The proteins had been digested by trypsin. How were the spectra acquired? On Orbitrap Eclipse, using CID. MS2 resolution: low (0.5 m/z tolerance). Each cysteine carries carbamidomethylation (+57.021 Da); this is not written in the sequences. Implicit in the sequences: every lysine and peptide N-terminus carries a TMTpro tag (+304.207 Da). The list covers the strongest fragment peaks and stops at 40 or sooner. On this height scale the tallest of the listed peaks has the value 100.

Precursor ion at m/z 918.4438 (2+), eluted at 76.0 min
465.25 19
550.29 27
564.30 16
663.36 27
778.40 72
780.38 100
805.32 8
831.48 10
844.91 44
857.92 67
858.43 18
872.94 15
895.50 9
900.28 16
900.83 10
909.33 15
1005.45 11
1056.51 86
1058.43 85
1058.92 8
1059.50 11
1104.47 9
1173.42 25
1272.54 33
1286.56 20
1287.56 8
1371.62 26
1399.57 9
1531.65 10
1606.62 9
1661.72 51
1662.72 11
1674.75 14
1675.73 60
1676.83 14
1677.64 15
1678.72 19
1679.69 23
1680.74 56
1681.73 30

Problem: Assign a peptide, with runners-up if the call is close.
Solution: CVVDYDTELFDR, probability 0.99

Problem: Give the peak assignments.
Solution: 465.25 = b1, 550.29 = y4, 564.30 = b2, 663.36 = b3, 778.40 = b4, 780.38 = y6, 895.50 = y7, 909.33 = precursor-H2O^2+, 1056.51 = b6, 1058.43 = y8, 1173.42 = y9, 1272.54 = y10, 1286.56 = b8, 1287.56 = b8 M+1, 1371.62 = y11, 1399.57 = b9, 1661.72 = b11, 1662.72 = b11 M+1

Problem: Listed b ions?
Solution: b1, b2, b3, b4, b6, b8, b9 and b11.

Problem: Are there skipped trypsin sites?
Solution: No missed cleavages.